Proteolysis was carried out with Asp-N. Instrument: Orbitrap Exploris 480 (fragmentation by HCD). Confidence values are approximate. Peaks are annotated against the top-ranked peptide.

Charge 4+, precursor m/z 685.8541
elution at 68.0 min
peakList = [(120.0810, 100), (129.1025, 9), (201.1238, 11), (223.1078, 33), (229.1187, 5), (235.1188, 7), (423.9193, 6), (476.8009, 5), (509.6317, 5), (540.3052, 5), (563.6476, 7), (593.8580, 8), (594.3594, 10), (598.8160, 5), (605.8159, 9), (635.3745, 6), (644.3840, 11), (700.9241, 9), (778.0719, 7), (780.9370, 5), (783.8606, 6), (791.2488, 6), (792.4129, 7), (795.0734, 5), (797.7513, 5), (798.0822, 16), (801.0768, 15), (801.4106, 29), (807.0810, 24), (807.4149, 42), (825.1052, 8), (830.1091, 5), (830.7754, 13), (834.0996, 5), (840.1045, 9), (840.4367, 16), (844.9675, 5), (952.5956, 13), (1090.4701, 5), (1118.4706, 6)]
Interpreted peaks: 223.1078 is y2 +FG | 229.1187 is b2 +DL | 952.5956 is b8 | 476.8009 is b8^2 | 593.8580 is b10^2 +PH | 644.3840 is b11^2 +T | 700.9241 is b12^2 +L | 780.9370 is b13^2 +C[Carbamidomethyl] | 844.9675 is b15^2 +GA | 563.6476 is b15^3 | 778.0719 is b21^3 | 807.0810 is b22^3 +S | 840.1045 is b23^3 +V | 635.3745 is b11-H2O^2 | 201.1238 is a2 | 235.1188 is int PH | 120.0810 is F immonium | 594.3594 is b10^2 iso1 | 807.4149 is b22^3 iso1 | 840.4367 is b23^3 iso1
Peptide: DLIKQRVVPHTLC[Carbamidomethyl]GAGSNDRNSVFG [high]
Theoretical neutral mass: 2739.3875 Da; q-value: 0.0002; Order taken from the database: D1-L2, I3-V8, P9-H10, G14-A15, G16-N21, F24-G25